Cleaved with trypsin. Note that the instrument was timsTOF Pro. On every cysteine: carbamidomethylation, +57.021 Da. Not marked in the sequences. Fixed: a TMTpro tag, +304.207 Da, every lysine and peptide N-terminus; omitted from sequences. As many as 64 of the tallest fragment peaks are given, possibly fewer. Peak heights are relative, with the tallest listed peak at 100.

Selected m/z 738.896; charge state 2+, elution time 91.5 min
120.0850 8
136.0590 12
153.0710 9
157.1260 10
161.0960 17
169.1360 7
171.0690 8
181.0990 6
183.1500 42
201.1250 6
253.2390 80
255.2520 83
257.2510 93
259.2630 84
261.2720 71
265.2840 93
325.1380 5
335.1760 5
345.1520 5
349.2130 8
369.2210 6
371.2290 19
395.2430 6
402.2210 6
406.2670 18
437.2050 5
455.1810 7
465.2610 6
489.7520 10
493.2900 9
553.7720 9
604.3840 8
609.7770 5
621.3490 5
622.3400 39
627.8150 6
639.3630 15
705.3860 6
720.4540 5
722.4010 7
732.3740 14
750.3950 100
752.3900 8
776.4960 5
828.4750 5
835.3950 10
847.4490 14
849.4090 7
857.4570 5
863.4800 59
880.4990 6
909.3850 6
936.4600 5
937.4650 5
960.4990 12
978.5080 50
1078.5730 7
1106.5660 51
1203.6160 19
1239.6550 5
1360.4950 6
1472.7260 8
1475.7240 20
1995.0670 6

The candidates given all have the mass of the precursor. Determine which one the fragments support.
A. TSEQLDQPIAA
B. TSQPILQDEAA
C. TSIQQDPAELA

A

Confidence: 0.99
Peak labels: {"y(4)": 371.2290, "b(1)": 406.2670, "b(2)": 493.2900, "b(3)": 622.3400, "a(4)": 722.4010, "b(4)": 750.3950, "b(5)": 863.4800, "b(6)-H2O": 960.4990, "b(6)": 978.5080, "a(7)": 1078.5730, "b(7)": 1106.5660, "b(8)": 1203.6160}